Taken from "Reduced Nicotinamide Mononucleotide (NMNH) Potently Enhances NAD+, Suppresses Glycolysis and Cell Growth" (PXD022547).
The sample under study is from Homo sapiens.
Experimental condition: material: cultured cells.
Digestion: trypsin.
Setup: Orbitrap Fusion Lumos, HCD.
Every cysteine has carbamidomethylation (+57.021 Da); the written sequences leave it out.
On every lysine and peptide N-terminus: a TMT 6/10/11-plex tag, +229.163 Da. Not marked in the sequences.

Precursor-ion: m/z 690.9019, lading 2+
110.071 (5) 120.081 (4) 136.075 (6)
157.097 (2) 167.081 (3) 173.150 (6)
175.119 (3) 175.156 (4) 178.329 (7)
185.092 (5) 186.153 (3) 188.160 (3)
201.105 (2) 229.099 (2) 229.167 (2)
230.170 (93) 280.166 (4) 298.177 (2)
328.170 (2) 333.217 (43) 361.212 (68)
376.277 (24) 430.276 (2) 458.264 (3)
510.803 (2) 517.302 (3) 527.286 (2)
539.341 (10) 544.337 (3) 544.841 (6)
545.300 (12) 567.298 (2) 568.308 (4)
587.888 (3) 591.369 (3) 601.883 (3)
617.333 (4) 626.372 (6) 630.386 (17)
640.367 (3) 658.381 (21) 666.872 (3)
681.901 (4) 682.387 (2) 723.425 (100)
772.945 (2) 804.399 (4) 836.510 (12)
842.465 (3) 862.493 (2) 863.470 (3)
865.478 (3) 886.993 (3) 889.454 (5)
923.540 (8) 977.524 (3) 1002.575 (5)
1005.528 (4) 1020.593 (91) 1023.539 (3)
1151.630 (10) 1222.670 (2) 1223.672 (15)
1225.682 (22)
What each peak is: 376.277 [y1+], 539.341 [y2+], 626.372 [y3+], 723.425 [y4+], 836.510 [y5+], 923.540 [y6+], 1020.593 [y7+], 510.803 [y7++], 361.212 [b1+], 458.264 [b2+], 545.300 [b3+], 658.381 [b4+], 842.465 [b6+], 1005.528 [b7+], 1002.575 [y7-H2O+], 527.286 [b3-H2O+], 640.367 [b4-H2O+], 333.217 [a1+], 517.302 [a3+], 630.386 [a4+], 681.901 [precursor-H2O++], 682.387 [precursor-NH3++], 157.097 [int. PS-CO], 167.081 [int. PS-H2O], 185.092 [int. PS], 280.166 [int. PSL-H2O], 298.177 [int. PSL], 136.075 [immonium Y], 230.170 [intact tag]
Possible identities:
* MPSLPSYK (0.99)
Molecular formula: C58[13C]8H107N11[15N]2O16S; Calculated mass: 1379.7889 Da; Error: +0.3 ppm; Cleavages seen: 7 of 7; Taxon: Homo sapiens; Neutral mass: 1379.789 Da; Residues the ladder does not order: none